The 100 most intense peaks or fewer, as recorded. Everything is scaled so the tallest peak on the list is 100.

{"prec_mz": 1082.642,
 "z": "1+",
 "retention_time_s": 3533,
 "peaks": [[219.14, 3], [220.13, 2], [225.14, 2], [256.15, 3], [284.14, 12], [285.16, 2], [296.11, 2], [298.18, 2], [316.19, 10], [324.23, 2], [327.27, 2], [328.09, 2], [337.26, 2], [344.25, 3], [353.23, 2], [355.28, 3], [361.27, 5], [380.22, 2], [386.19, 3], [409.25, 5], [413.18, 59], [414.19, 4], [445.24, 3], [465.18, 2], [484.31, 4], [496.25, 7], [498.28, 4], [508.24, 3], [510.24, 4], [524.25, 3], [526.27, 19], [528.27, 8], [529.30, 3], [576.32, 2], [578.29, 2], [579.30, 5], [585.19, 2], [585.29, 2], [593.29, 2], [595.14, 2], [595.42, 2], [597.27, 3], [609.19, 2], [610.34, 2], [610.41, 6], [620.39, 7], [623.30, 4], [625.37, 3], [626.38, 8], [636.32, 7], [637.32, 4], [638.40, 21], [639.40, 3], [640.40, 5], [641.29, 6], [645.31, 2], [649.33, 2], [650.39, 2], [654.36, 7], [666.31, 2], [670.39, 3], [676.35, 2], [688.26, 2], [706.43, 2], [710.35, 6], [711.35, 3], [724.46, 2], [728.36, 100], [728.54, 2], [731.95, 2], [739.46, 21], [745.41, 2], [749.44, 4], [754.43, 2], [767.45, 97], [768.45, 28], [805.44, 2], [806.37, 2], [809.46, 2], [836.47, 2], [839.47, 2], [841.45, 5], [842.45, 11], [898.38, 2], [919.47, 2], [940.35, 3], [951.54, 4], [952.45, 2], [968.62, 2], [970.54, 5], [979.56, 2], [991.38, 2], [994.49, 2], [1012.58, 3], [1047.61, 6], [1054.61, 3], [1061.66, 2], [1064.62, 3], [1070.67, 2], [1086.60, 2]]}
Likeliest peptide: KLLPWEPSL
How sure: 0.99
Mods: none
Cleavages seen: 6 of 8
Protein: Glutathione hydrolase 6 (GGT6, Q6P531)
Location: 12-20
Organism: Homo sapiens
Observed mass: 1081.635 Da
Residues whose order the peaks leave open: K1-L2, P4-W5
Matched peaks: 219.14 (y2); 256.15 (int. PW-28); 284.14 (int. PW); 298.18 (y3-18); 316.19 (y3); 324.23 (int. LLP); 327.27 (a3); 355.28 (b3); 413.18 (int. PWE); 414.19 (int. PWE iso1); 445.24 (y4); 510.24 (int. PWEP); 597.27 (int. PWEPS); 610.41 (a5); 620.39 (b5-18); 638.40 (b5); 639.40 (b5 iso1); 710.35 (y6-18); 711.35 (y6-18 iso1); 728.36 (y6); 739.46 (a6); 749.44 (b6-18); 767.45 (b6); 768.45 (b6 iso1); 841.45 (y7); 951.54 (b8); 1064.62 (parent-18)

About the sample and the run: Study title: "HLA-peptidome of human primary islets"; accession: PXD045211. This sample is of Homo sapiens origin. Data were acquired on peptides that had not been treated with a protease. Mass spectrometer: timsTOF SCP.